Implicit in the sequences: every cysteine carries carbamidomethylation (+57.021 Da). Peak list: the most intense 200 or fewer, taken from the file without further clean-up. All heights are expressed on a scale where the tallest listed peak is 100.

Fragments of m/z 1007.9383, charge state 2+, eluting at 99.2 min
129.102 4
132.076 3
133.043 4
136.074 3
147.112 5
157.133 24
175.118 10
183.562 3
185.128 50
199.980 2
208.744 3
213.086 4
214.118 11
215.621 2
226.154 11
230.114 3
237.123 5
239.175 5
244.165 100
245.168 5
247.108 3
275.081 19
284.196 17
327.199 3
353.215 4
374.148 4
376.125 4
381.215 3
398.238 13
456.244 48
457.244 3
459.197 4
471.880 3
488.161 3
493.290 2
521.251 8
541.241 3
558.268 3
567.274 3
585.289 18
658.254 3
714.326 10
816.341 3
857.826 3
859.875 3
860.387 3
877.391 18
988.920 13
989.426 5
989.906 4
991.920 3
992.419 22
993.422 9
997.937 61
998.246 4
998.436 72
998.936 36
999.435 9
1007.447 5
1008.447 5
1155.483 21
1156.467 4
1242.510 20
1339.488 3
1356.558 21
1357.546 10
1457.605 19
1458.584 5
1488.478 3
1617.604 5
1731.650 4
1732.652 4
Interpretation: ALVNCTNSYDYEEPDPK
Confidence: confident
Alternatives: none found
Mods: only the fixed ones | Formula: C86H127N21O33S | Monoisotopic mass: 2013.8626 Da | Protein match: Protein unc-45 homolog A (UNC45A, Q9H3U1) | Measured neutral mass: 2013.862 Da | Order not shown by the fragments: A1-L2, P14-D15
Assigned peaks: 147.112: y1, 244.165: y2, 456.244: y4, 585.289: y5, 714.326: y6, 877.391: y7, 992.419: y8, 1155.483: y9, 1242.510: y10, 1356.558: y11, 1457.605: y12, 185.128: b2, 284.196: b3, 398.238: b4, 558.268: b5, 860.387: b8, 129.102: y1-H2O, 226.154: y2-H2O, 567.274: y5-H2O, 857.826: y14-NH3²⁺, 381.215: b4-NH3, 541.241: b5-NH3, 157.133: a2, 213.086: PD internal, 214.118: VN internal, 275.081: NC internal, 327.199: LVN internal, 374.148: VNC internal, 376.125: NCT internal, 133.043: C(cam) immonium, 136.074: Y immonium, 245.168: y2 iso1, 457.244: y4 iso1, 993.422: y8 iso1

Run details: The sample originates from Homo sapiens. Conditions of this sample: material: colorectal tissue, microdissected cells (FFPE); clinical group: cancer. Precursor fragmentation: HCD.